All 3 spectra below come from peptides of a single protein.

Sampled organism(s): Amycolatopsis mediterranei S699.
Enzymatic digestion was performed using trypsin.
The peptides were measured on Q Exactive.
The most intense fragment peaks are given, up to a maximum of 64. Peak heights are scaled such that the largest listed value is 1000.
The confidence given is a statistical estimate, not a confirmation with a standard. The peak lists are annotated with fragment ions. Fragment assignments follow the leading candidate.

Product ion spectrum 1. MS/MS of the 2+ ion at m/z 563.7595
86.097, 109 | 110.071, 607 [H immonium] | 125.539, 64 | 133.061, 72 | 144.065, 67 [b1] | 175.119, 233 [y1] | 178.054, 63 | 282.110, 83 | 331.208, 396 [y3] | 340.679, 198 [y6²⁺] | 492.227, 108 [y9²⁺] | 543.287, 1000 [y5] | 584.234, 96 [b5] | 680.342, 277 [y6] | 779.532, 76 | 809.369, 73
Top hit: (+42.01)-TSSEHPDGVR
Confidence in the match: 0.99

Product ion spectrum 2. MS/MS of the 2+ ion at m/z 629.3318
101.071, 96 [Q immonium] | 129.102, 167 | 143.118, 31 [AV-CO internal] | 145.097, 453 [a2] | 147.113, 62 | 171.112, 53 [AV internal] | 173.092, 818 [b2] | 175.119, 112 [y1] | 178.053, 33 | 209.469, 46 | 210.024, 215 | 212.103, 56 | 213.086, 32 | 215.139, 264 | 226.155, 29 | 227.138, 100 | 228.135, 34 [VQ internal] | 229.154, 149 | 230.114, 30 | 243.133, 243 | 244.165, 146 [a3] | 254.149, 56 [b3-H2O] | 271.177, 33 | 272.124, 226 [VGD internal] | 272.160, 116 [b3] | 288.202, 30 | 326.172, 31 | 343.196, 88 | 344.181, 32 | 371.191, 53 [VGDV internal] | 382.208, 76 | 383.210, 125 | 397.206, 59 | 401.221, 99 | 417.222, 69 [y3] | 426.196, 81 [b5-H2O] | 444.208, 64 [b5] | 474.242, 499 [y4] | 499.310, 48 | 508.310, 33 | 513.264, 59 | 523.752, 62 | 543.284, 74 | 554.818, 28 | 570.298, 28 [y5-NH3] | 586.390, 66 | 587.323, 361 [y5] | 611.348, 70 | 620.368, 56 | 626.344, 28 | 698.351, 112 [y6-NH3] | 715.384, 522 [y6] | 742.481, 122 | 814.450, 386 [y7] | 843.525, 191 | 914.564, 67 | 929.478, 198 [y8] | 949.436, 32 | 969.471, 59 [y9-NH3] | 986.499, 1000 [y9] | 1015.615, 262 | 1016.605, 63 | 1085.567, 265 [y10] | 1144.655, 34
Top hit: TAVGDVQLGNQR
Confidence in the match: 0.99
Likely also present: IETATGVTLKPK/2 at m/z 629.37, with 147.113 [y1] | 243.133 [b2] | 344.181 [b3] | 586.390 [y5] | 742.481 [y7] | 843.525 [y8] | 914.564 [y9] | 1015.615 [y10] | 1144.655 [y11]

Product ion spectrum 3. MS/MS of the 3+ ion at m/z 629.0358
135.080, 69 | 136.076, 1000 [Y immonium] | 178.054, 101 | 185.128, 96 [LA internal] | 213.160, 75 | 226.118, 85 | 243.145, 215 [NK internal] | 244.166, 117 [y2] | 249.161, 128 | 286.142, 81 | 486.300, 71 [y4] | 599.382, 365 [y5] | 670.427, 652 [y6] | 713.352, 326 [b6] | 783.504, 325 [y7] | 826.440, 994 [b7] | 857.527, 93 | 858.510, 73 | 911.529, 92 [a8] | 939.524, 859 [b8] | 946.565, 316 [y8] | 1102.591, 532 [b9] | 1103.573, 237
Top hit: VNLRDDLIYLALNKPK
Confidence in the match: 0.99

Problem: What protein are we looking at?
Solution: Pseudouridine synthase (RAM_30800, A0A9R0P1Q4).

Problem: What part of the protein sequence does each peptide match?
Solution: TSSEHPDGVR (2-11), VNLRDDLIYLALNKPK (64-79), TAVGDVQLGNQR (218-229).

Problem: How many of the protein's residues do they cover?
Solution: 15% coverage, from 38 of 250 residues.